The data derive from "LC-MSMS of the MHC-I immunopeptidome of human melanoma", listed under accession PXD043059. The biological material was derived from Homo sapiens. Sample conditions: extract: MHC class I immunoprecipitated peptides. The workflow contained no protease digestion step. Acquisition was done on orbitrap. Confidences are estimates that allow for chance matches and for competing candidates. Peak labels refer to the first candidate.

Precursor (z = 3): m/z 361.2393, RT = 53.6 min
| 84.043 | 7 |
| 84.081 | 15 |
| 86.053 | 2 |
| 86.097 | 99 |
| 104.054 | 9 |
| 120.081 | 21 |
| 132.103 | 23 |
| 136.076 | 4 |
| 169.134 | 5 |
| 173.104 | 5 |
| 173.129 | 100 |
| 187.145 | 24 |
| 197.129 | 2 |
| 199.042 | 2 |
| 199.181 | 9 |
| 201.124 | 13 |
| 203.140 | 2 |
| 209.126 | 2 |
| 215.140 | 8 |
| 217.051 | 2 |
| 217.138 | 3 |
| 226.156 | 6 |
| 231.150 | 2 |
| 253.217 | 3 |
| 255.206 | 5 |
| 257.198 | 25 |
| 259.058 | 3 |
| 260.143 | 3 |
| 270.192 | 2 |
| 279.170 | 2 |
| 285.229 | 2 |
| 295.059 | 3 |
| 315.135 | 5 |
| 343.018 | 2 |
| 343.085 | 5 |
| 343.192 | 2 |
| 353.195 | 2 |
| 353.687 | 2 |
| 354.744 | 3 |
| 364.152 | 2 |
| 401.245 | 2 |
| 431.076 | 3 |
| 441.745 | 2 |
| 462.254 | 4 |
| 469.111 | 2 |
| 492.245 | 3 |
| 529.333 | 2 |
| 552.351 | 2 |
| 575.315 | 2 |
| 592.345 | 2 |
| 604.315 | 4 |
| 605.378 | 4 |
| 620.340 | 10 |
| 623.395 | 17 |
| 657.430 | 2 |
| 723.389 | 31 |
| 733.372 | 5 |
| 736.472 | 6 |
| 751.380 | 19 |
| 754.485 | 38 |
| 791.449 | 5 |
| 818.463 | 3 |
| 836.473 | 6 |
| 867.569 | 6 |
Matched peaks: 132.103 -> y1 | 203.140 -> y2 | 401.245 -> y4 | 529.333 -> y5 | 657.430 -> y6 | 754.485 -> y7 | 867.569 -> y8 | 215.140 -> b2 | 736.472 -> y7-H2O | 197.129 -> b2-H2O | 187.145 -> a2 | 552.351 -> internal-PKKPT | 84.081 -> immonium K-NH3 | 86.097 -> immonium L/I
Top candidate: TLLPKKPTAI 99%
PTMs: none; Formula: C51H92N12O13; Calculated mass: 1080.6907 Da; Precursor mass error: +5.0 ppm; Matched intensity: 38%; Cleavages seen: 7 of 9; Protein match: Microtubule-associated protein 4 (MAP4, P27816); Observed mass: 1080.696 Da; Order not shown by the fragments: T1-L2, P7-T8